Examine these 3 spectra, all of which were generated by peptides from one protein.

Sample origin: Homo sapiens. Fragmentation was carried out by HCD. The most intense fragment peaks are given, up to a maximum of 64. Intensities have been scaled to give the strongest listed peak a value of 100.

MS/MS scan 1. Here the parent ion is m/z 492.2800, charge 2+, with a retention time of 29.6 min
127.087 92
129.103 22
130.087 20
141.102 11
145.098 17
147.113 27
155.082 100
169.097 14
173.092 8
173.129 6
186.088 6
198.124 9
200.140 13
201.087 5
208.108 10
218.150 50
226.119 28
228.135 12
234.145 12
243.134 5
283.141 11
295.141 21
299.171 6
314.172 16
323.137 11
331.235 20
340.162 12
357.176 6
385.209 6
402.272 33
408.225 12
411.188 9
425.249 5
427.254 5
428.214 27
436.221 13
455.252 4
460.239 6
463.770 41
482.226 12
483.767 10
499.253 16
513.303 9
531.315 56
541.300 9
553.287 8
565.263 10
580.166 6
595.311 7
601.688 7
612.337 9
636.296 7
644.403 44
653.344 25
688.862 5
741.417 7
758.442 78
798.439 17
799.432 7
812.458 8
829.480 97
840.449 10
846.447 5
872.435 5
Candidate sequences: {"GPANLEAIAK": 0.99}
Peak identities:
127.087 92 a2+
129.103 22 y1-H2O+
130.087 20 y1-NH3+
141.102 11 int. PA-CO
145.098 17 unassigned
147.113 27 y1+
155.082 100 b2+
169.097 14 int. PA
173.092 8 int. EA-CO
173.129 6 unassigned
186.088 6 int. AN
198.124 9 a3+
200.140 13 y2-H2O+
201.087 5 int. EA
208.108 10 b3-H2O+
218.150 50 y2+
226.119 28 b3+
228.135 12 int. NL
234.145 12 unassigned
243.134 5 int. LE
283.141 11 int. PAN
295.141 21 unassigned
299.171 6 int. ANL
314.172 16 int. LEA
323.137 11 b4-NH3+
331.235 20 y3+
340.162 12 b4+
357.176 6 int. NLE
385.209 6 int. EAIA
402.272 33 y4+
408.225 12 unassigned
411.188 9 unassigned
425.249 5 unassigned
427.254 5 int. LEAI
428.214 27 int. ANLE
436.221 13 b5-NH3+
455.252 4 y9-NH3++
460.239 6 unassigned
463.770 41 y9++
482.226 12 unassigned
483.767 10 precursor-NH3++
499.253 16 unassigned
513.303 9 y5-H2O+
531.315 56 y5+
541.300 9 unassigned
553.287 8 unassigned
565.263 10 b6-NH3+
580.166 6 unassigned
595.311 7 unassigned
601.688 7 unassigned
612.337 9 unassigned
636.296 7 b7-NH3+
644.403 44 y6+
653.344 25 unassigned
688.862 5 unassigned
741.417 7 y7-NH3+
758.442 78 y7+
798.439 17 unassigned
799.432 7 unassigned
812.458 8 y8-NH3+
829.480 97 y8+
840.449 10 unassigned
846.447 5 unassigned
872.435 5 unassigned

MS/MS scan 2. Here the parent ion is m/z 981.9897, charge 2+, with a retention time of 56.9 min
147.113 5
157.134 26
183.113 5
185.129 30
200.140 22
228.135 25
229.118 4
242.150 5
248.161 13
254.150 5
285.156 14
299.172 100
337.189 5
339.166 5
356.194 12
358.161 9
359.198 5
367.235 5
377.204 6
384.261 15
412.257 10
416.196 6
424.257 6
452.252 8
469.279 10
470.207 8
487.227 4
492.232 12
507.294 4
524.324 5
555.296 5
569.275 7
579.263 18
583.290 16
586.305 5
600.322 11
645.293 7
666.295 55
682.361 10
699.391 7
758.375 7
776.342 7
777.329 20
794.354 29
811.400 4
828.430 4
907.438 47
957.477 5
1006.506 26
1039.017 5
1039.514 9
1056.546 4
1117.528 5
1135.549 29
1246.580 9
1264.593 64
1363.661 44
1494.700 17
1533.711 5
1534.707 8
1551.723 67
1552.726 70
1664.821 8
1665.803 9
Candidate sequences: {"ALNIGMVEEVLQSSDETK": 0.99}
Peak identities:
147.113 5 y1+
157.134 26 a2+
183.113 5 unassigned
185.129 30 b2+
200.140 22 int. LN-CO
228.135 25 int. LN
229.118 4 int. VE
242.150 5 int. LQ
248.161 13 y2+
254.150 5 unassigned
285.156 14 int. NIG
299.172 100 b3+
337.189 5 unassigned
339.166 5 unassigned
356.194 12 unassigned
358.161 9 int. VEE
359.198 5 unassigned
367.235 5 unassigned
377.204 6 y3+
384.261 15 a4+
412.257 10 b4+
416.196 6 int. NIGM
424.257 6 unassigned
452.252 8 b5-NH3+
469.279 10 b5+
470.207 8 unassigned
487.227 4 unassigned
492.232 12 y4+
507.294 4 unassigned
524.324 5 unassigned
555.296 5 unassigned
569.275 7 unassigned
579.263 18 y5+
583.290 16 b6-NH3+
586.305 5 unassigned
600.322 11 b6+
645.293 7 unassigned
666.295 55 y6+
682.361 10 b7-NH3+
699.391 7 b7+
758.375 7 unassigned
776.342 7 y7-H2O+
777.329 20 y7-NH3+
794.354 29 y7+
811.400 4 b8-NH3+
828.430 4 b8+
907.438 47 y8+
957.477 5 b9+
1006.506 26 y9+
1039.017 5 unassigned
1039.514 9 b10-NH3+
1056.546 4 b10+
1117.528 5 unassigned
1135.549 29 y10+
1246.580 9 y11-H2O+
1264.593 64 y11+
1363.661 44 y12+
1494.700 17 y13+
1533.711 5 y14-H2O+
1534.707 8 y14-NH3+
1551.723 67 y14+
1552.726 70 y14+ isotope
1664.821 8 y15+
1665.803 9 unassigned

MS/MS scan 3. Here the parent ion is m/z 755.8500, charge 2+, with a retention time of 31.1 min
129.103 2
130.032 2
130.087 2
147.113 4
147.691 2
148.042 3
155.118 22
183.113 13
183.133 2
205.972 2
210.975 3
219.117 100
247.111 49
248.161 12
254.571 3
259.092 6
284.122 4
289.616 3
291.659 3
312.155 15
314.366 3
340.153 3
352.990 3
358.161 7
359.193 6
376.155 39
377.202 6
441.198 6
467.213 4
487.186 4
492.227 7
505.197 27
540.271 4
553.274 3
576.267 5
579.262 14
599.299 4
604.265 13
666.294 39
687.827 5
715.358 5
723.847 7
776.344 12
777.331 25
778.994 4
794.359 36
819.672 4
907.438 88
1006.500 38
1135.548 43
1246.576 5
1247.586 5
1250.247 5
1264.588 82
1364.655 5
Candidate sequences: {"M[Oxidation]VEEVLQSSDETK": 0.99}
Peak identities:
129.103 2 y1-H2O+
130.032 2 unassigned
130.087 2 y1-NH3+
147.113 4 y1+
147.691 2 unassigned
148.042 3 unassigned
155.118 22 unassigned
183.113 13 b2-CH4SO+
183.133 2 unassigned
205.972 2 unassigned
210.975 3 unassigned
219.117 100 a2+
247.111 49 b2+
248.161 12 y2+
254.571 3 unassigned
259.092 6 int. EE
284.122 4 unassigned
289.616 3 unassigned
291.659 3 unassigned
312.155 15 b3-CH4SO+
314.366 3 unassigned
340.153 3 int. VEE-H2O
352.990 3 unassigned
358.161 7 int. VEE
359.193 6 y3-H2O+
376.155 39 b3+
377.202 6 y3+
441.198 6 b4-CH4SO+
467.213 4 unassigned
487.186 4 b4-H2O+
492.227 7 y4+
505.197 27 b4+
540.271 4 unassigned
553.274 3 unassigned
576.267 5 a5+
579.262 14 y5+
599.299 4 unassigned
604.265 13 b5+
666.294 39 y6+
687.827 5 unassigned
715.358 5 unassigned
723.847 7 precursor-CH4SO++
776.344 12 y7-H2O+
777.331 25 y7-NH3+
778.994 4 unassigned
794.359 36 y7+
819.672 4 unassigned
907.438 88 y8+
1006.500 38 y9+
1135.548 43 y10+
1246.576 5 y11-H2O+
1247.586 5 y11-H2O+ isotope
1250.247 5 unassigned
1264.588 82 y11+
1364.655 5 unassigned

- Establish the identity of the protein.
  Ethylmalonyl-CoA decarboxylase (ECHDC1, Q9NTX5).

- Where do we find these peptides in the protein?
  ALNIGMVEEVLQSSDETK (223-240), MVEEVLQSSDETK (228-240), GPANLEAIAK (292-301).

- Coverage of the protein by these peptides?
  28 of 307 amino acid residues (9%).